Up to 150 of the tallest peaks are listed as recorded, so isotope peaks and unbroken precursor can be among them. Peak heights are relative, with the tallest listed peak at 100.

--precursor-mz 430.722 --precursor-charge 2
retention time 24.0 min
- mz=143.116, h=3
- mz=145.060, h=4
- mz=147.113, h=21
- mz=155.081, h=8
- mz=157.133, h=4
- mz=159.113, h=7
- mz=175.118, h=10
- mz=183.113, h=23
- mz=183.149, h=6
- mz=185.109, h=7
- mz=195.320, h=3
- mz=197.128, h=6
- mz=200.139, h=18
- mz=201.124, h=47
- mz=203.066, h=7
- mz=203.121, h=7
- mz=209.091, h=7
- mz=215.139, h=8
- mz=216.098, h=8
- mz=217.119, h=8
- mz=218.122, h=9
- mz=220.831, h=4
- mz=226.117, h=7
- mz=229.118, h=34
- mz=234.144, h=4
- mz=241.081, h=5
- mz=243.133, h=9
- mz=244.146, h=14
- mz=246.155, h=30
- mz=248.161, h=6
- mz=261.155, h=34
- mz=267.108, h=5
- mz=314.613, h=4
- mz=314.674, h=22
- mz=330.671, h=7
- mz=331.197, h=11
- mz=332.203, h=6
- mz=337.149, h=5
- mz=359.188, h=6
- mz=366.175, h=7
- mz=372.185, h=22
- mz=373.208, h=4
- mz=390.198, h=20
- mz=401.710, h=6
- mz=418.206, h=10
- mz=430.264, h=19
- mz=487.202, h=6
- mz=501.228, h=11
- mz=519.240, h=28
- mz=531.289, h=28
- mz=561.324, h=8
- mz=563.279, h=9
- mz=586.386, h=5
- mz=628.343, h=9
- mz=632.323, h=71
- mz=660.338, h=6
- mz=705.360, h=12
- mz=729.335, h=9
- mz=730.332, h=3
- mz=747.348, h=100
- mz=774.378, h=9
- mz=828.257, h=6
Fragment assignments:
147.113: y1+
201.124: a2+
215.139: int. LE-CO
229.118: b2+
243.133: int. LE
261.155: y2+
372.185: y3-H2O+
390.198: y3+
487.202: int. DLEE
501.228: y4-H2O+
519.240: y4+
632.323: y5+
729.335: y6-H2O+
730.332: y6-H2O+ isotope
747.348: y6+
Leading candidate: LDLEENK (99%)
Chemical formula: C36H61N9O15
Intensity explained: 50%
Bonds covered: 6 of 6
Neutral mass: 859.429 Da
Order taken from the database: none

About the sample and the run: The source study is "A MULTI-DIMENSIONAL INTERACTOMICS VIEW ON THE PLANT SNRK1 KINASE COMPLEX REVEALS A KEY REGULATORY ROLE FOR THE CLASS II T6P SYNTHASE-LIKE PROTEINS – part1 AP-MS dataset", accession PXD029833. The material is from Arabidopsis thaliana. The digest was prepared with trypsin.